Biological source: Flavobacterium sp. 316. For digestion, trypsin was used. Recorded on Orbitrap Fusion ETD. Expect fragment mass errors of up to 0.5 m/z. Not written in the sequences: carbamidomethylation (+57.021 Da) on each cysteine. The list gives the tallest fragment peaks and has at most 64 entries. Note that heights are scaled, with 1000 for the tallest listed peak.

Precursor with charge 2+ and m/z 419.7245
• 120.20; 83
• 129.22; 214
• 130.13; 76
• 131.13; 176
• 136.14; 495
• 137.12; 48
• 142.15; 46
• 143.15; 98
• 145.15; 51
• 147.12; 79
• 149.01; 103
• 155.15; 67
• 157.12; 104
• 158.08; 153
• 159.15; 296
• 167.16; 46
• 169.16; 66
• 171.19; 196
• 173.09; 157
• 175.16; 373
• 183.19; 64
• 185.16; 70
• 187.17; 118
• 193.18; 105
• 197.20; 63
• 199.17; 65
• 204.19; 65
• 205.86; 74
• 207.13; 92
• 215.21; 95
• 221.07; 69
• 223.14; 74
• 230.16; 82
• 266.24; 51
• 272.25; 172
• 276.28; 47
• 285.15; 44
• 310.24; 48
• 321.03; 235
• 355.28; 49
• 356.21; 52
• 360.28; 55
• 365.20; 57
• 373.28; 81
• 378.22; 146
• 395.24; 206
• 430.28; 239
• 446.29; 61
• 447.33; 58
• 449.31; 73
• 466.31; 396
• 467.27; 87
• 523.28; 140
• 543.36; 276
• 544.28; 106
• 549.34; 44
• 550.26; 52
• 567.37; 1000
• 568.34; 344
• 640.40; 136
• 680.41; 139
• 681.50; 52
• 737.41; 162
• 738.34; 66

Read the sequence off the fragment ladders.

Precursor m/z 419.7245 at 2+ works out to 837.434 Da neutral mass.

For the y series, read from the C-terminus and start from water plus a proton (19.018):
y1 175.16: +156.14 = R
y3 395.24: +220.08 = possibly G + Y
y4 466.31: +71.07 = A
y5 567.37: +101.06 = T
y6 680.41: +113.04 = L/I
y7 737.41: +57.00 = G
Step from the last y ion to MH+: 101.03 = T

b series, N-terminal end first, starting from the mass of a proton (1.007):
b2 159.15: +158.14 = possibly A + S, or G + T
b3 272.25: +113.10 = L/I
b4 373.28: +101.03 = T

Sequence with mass gaps: TGLTA[220.08]R. L stands for leucine or isoleucine, which have the same mass.

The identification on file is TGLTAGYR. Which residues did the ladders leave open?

220.08: GY, 220.085 by calculation
Its calculated mass is 837.434 Da, and the precursor gives 837.434.

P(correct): 99%
Fragment annotation: a2 = 131.13, imm. Y = 136.14, y1-H2O = 157.12, b2 = 159.15, y1 = 175.16, b3 = 272.25, b4-H2O = 355.28, b4 = 373.28, y3-NH3 = 378.22, y3 = 395.24, y4-NH3 = 449.31, y4 = 466.31, y4 13C = 467.27, y5-H2O = 549.34, y5-NH3 = 550.26, y5 = 567.37, y5 13C = 568.34, y6 = 680.41, y6 13C = 681.50, y7 = 737.41, y7 13C = 738.34